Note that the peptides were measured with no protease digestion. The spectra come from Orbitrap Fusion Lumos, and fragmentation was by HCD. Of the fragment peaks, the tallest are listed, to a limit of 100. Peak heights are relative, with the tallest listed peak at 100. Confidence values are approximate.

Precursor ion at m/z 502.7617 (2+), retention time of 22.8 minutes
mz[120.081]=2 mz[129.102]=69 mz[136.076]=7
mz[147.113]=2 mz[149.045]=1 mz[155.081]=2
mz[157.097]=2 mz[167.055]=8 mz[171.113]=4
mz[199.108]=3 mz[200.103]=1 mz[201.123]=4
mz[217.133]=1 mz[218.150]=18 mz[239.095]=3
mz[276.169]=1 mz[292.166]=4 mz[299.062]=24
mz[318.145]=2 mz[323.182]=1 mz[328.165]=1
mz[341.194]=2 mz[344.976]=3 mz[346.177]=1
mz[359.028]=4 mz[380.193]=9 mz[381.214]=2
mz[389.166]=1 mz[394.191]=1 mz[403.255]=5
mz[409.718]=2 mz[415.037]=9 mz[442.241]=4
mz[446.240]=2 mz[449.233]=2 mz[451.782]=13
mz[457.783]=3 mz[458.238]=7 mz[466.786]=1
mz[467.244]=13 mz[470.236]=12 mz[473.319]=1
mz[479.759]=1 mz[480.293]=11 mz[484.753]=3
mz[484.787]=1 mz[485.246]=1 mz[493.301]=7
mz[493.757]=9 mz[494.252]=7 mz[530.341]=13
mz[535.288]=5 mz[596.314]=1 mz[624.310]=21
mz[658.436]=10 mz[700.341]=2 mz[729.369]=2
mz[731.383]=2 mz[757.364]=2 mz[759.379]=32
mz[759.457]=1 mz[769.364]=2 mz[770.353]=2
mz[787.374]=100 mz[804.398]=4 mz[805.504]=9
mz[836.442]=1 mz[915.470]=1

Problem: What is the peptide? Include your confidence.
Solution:
1) SPREPGYKA	confident, 99%

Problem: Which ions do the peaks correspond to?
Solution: 787.374 is b7 | 759.379 is a7 | 624.310 is b6 | 218.150 is y2 | 470.236 is b4 | 493.757 is p-H2O^2 | 136.076 is imm Y | 458.238 is b8^2 | 494.252 is p-NH3^2 | 535.288 is y5 | 201.123 is y2-NH3 | 292.166 is internal-YK | 442.241 is a4 | 769.364 is b7-H2O | 449.233 is b8-H2O^2 | 341.194 is b3 | 770.353 is b7-NH3 | 318.145 is internal-PGY | 381.214 is y3 | 446.240 is internal-PGYK | 700.341 is internal-PREPGY | 157.097 is a2 | 155.081 is internal-PG | 394.191 is b7^2 | 323.182 is b3-H2O | 915.470 is b8 | 596.314 is a6

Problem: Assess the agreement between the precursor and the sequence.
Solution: The expected m/z is 502.7616, making the error +0.2 ppm.

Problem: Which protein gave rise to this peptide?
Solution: Thyroid hormone receptor-associated protein 3 (THRAP3, Q9Y2W1), residues 698 to 706.

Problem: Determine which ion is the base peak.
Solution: For m/z 787.374, the assignment is b7: the first 7 residues (SPREPGY), charge 1+.